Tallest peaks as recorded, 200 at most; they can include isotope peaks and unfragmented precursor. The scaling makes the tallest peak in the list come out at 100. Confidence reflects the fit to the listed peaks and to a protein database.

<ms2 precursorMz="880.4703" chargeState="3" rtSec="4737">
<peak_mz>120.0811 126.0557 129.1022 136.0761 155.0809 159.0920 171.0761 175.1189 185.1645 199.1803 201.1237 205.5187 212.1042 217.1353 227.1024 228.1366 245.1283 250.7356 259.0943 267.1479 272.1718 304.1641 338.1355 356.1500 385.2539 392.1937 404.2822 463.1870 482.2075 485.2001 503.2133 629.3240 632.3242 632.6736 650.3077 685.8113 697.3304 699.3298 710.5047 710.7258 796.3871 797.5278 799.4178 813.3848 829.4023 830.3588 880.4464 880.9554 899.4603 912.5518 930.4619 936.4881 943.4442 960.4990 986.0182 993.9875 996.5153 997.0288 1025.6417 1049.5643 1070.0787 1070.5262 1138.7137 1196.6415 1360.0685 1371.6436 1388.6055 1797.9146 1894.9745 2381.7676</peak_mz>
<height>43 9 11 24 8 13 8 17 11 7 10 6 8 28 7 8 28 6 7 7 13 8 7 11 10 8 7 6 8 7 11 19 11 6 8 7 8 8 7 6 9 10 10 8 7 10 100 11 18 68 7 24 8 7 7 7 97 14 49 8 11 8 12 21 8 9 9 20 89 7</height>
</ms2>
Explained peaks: 136.0761 immonium Y; 175.1189 y1; 212.1042 internal-GPG; 272.1718 y2; 356.1500 b5-18; 385.2539 y3; 485.2001 b6-18; 503.2133 b6; 710.5047 y6; 797.5278 y7; 830.3588 b9; 912.5518 y8; 1025.6417 y9; 1138.7137 y10; 1388.6055 b15
Best candidate: TGGSAQ(deam)PETPYSGPGLLIDSLVLLPR
P(correct): 0.85
Chemical formula: C118H191N29O39 | Theoretical neutral mass: 2638.3854 Da | Mass error: +1.4 ppm | Matched intensity: 24% | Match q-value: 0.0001 | Species: Homo sapiens | Neutral mass: 2638.389 Da

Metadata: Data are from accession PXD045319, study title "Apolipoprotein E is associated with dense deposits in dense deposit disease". Sample species: Homo sapiens. Sample details: material: laser-microdissected glomeruli (FFPE kidney biopsy). Digestion protease: trypsin.